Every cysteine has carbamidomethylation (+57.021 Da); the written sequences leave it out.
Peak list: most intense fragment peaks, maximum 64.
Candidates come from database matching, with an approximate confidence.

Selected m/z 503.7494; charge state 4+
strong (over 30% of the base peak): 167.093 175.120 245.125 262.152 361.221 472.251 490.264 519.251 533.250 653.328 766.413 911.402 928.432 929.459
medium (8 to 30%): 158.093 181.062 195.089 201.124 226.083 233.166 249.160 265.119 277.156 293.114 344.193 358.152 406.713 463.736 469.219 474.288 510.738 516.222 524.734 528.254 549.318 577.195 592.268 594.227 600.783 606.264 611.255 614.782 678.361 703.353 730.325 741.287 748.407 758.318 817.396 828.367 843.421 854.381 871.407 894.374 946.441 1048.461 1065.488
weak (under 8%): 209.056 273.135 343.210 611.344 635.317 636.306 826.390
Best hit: ENNDRFIGHYLYEVSR, firm
Modifications: none
Molecular formula: C89H130N26O28
Precursor error: +6.8 ppm
Cleavages seen: 7 of 15
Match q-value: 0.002
Protein match: Albumin (ALB, Q6WDN9)
Observed mass: 2010.968 Da
Order not shown by the fragments: E1-G8, H9-Y10
Annotation: 175.12 y1 +R; 262.15 y2 +S; 361.22 y3 +V; 490.26 y4 +E; 653.33 y5 +Y; 766.41 y6 +L; 946.44 b8; 158.09 y1-NH3; 245.13 y2-NH3; 343.21 y3-H2O; 344.19 y3-NH3; 472.25 y4-H2O; 635.32 y5-H2O; 636.31 y5-NH3; 748.41 y6-H2O; 226.08 b2-H2O; 611.26 b5-H2O; 758.32 b6-H2O; 871.41 b7-H2O; 928.43 b8-H2O; 1065.49 b9-H2O; 533.25 b9-H2O++; 614.78 b10-H2O++; 167.09 internal GH-CO; 195.09 internal GH; 249.16 internal YL-CO; 265.12 internal YE-CO; 277.16 internal YL; 293.11 internal YE; 358.15 internal GHY

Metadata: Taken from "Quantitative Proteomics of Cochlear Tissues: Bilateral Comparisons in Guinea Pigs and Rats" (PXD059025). Species listed for the study: Rattus norvegicus and Cavia porcellus. The proteins underwent trypsin digestion. Tandem mass spectra were obtained on Q Exactive by means of HCD fragmentation.